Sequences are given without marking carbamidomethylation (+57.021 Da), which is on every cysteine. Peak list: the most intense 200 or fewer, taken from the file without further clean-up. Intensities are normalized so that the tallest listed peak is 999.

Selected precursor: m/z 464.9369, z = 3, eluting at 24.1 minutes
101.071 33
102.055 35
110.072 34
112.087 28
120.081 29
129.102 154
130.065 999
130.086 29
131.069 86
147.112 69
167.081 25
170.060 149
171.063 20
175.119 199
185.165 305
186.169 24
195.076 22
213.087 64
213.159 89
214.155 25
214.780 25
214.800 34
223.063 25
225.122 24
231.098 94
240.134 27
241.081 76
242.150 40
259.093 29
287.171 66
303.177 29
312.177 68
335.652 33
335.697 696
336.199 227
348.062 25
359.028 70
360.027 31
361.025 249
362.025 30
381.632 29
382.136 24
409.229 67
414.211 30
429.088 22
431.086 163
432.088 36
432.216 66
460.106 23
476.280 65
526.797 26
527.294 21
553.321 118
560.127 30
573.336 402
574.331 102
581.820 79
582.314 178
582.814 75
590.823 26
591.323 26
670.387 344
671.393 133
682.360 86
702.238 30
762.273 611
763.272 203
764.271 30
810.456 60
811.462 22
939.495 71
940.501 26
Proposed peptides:
1. VLQIEKEGAIHR [confident]
Modified residues: none; Molecular formula: C61H105N19O18; Calculated monoisotopic mass: 1391.7885 Da; Error: +0.3 ppm; Intensity explained: 22%; Backbone bonds with an ion: 8 of 11; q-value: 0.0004; Precursor neutral mass: 1391.789 Da; Order not fixed by the main ion series: V1-L2, G8-I10
What each peak is: immonium Q 101.071 | immonium E 102.055 | immonium H 110.072 | immonium R-NH3 112.087 | y1 175.119 | a2 185.165 | a2 iso1 186.169 | b2 213.159 | GAI internal 242.150 | y2 312.177 | y9^2+ 526.797 | y9^2+ iso1 527.294 | y5 553.321 | y10-H2O^2+ 581.820 | y10-NH3^2+ 582.314 | y10-NH3^2+ iso1 582.814 | y10^2+ 590.823 | y10^2+ iso1 591.323 | y6 682.360 | y7 810.456 | y7 iso1 811.462 | y8 939.495 | y8 iso1 940.501

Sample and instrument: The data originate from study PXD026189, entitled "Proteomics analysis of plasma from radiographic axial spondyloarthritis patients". The analysed material came from Homo sapiens. Experimental condition: material: depleted plasma; treatment: adalimumab; clinical group: axial spondyloarthritis, non-responder. Digestion was done with trypsin. Instrument: Q Exactive HF.